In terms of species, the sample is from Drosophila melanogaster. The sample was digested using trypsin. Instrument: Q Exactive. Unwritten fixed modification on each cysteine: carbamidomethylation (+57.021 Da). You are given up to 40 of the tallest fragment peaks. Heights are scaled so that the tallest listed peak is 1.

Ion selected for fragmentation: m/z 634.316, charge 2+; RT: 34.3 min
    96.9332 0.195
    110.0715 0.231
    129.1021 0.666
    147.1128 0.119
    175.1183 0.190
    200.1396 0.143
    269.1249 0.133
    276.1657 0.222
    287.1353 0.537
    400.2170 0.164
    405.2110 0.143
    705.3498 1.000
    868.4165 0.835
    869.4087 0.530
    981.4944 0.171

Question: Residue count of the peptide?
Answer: Residues: 11.

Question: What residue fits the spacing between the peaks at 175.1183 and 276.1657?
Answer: The gap equals 101.0474 and corresponds to threonine (T), which has a residue mass of 101.0477.

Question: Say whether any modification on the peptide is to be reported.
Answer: No, there is none to report.

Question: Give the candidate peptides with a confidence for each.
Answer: ATNLYGKDETR
Assignment confidence: secure, 99%
Other candidates: n/a

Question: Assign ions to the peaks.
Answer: 705.35 is y6, 868.42 is y7, 287.14 is b3, 276.17 is y2, 175.12 is y1, 981.49 is y8, 400.22 is b4, 405.21 is y3, 269.12 is b3-H2O

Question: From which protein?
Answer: Titin (sls, Q9I7U4), residues 4031 to 4041; the same sequence is also encoded elsewhere (other genes: 1).

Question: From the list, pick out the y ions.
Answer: y1, y2, y3, y6, y7 and y8.